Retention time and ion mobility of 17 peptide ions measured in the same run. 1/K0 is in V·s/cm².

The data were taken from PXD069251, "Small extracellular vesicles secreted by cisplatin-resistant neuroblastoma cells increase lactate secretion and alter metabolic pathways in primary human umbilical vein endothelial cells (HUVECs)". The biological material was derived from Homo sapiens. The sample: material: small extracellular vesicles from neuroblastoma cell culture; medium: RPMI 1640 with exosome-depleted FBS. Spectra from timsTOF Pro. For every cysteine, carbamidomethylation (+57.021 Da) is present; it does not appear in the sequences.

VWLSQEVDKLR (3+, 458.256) RT 31.4 min; 1/K0 = 0.796
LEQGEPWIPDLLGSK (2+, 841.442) RT 48.6 min; 1/K0 = 1.062
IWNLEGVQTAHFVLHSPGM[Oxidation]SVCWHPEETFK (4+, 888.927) RT 42.2 min; 1/K0 = 1.091
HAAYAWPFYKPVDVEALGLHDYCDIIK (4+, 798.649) RT 48.1 min; 1/K0 = 1.079
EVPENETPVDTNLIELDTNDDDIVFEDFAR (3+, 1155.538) RT 56.7 min; 1/K0 = 1.102
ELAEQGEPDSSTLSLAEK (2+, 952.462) RT 28.1 min; 1/K0 = 1.124
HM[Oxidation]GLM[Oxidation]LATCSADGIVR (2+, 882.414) RT 26.1 min; 1/K0 = 1.095
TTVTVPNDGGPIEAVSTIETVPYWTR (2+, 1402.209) RT 51.7 min; 1/K0 = 1.367
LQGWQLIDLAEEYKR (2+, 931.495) RT 44.0 min; 1/K0 = 1.216
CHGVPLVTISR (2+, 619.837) RT 22.6 min; 1/K0 = 0.926
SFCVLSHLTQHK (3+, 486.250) RT 23.3 min; 1/K0 = 0.755
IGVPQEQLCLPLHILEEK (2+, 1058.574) RT 47.2 min; 1/K0 = 1.227
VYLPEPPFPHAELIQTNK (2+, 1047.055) RT 40.9 min; 1/K0 = 1.222
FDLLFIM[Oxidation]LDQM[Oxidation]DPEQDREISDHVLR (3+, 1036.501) RT 49.5 min; 1/K0 = 1.079
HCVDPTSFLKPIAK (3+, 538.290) RT 30.4 min; 1/K0 = 0.898
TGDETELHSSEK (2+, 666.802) RT 9.3 min; 1/K0 = 0.961
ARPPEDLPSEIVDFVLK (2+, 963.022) RT 53.6 min; 1/K0 = 1.214